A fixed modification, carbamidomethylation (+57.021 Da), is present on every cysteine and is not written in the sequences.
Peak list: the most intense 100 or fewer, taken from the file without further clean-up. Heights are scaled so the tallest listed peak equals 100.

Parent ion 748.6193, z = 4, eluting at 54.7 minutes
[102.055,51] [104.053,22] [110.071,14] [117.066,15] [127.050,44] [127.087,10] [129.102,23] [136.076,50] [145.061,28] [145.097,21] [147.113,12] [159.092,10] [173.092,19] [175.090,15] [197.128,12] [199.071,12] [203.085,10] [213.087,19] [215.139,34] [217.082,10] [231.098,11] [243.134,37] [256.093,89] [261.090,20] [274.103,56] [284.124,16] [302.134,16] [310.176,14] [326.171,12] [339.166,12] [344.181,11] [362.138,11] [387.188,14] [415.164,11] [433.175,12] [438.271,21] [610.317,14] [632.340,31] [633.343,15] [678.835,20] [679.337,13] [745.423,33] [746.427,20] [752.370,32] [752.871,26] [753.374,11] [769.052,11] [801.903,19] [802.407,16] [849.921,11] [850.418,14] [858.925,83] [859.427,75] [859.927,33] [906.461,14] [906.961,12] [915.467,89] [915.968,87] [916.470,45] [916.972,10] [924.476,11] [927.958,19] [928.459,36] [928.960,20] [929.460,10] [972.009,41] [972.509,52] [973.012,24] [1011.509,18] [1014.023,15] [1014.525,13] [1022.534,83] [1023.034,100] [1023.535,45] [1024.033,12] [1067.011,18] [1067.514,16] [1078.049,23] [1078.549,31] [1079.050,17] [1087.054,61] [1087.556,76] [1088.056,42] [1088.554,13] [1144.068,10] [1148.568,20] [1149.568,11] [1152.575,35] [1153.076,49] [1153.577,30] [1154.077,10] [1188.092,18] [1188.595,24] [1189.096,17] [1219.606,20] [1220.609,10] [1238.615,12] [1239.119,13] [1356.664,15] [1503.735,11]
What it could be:
1. GSELETAMETLINVFHAHSGKEGDKYK (confident)
Formula: C130H203N35O44S; Matched intensity: 89%; Bonds covered: 22 of 26; Source protein: Protein S100-A1 (S100A1, P23297)
Assignments:
102.055: imm. E
104.053: imm. M
110.071: imm. H
117.066: a2
127.050: b2-H2O
129.102: y1-H2O
136.076: imm. Y
145.061: b2
145.097: internal TA-CO
147.113: y1
173.092: internal TA
175.090: internal AM-CO
197.128: internal TL-H2O
199.071: internal SE-H2O
203.085: internal AM
213.087: internal ET-H2O
215.139: internal TL
217.082: internal SE
231.098: internal ET
243.134: internal EL
256.093: b3-H2O
261.090: internal ME
274.103: b3
284.124: internal ETA-H2O
302.134: internal ETA
310.176: y2
326.171: internal LET-H2O
344.181: internal LET
362.138: internal MET
387.188: b4
433.175: internal ETAM
438.271: y3
610.317: y5
678.835: y12++
679.337: y12++ isotope
752.370: y13++
752.871: y13++ isotope
753.374: y13++ 2nd isotope
801.903: y14++
802.407: y14++ isotope
849.921: y15-H2O++
850.418: y15-H2O++ isotope
858.925: y15++
859.427: y15++ isotope
859.927: y15++ 2nd isotope
906.461: y8-H2O
915.467: y16++
915.968: y16++ isotope
916.470: y16++ 2nd isotope
916.972: y16++ 3rd isotope
924.476: y8
972.009: y17++
972.509: y17++ isotope
973.012: y17++ 2nd isotope
1011.509: y9
1014.023: y18-NH3++
1014.525: y18-NH3++ isotope
1022.534: y18++
1023.034: y18++ isotope
1023.535: y18++ 2nd isotope
1024.033: y18++ 3rd isotope
1078.049: y19-H2O++
1078.549: y19-H2O++ isotope
1079.050: y19-H2O++ 2nd isotope
1087.054: y19++
1087.556: y19++ isotope
1088.056: y19++ 2nd isotope
1088.554: y19++ 3rd isotope
1148.568: y10
1149.568: y10 isotope
1152.575: y20++
1153.076: y20++ isotope
1153.577: y20++ 2nd isotope
1154.077: y20++ 3rd isotope
1188.092: y21++
1188.595: y21++ isotope
1189.096: y21++ 2nd isotope
1219.606: y11
1220.609: y11 isotope
1238.615: y22++
1239.119: y22++ isotope
1356.664: y12
1503.735: y13

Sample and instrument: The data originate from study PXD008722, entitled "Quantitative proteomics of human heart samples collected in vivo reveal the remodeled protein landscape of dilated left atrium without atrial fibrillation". The material is from Homo sapiens. Deep label-free proteomics of cardiac biopsies taken during mitral valve surgery from patients with mitral valve regurgitation and dilated left atrium but no atrial fibrillation, comparing right atrium, left atrium and left ventricle. These runs cover only right atrial biopsies from three individuals, each pre-fractionated into 12 high-pH fractions. Recorded for this sample: material: right atrium biopsy; clinical group: mitral valve regurgitation; fraction: 5. Enzyme: trypsin. MS/MS on Q Exactive, fragmentation by HCD.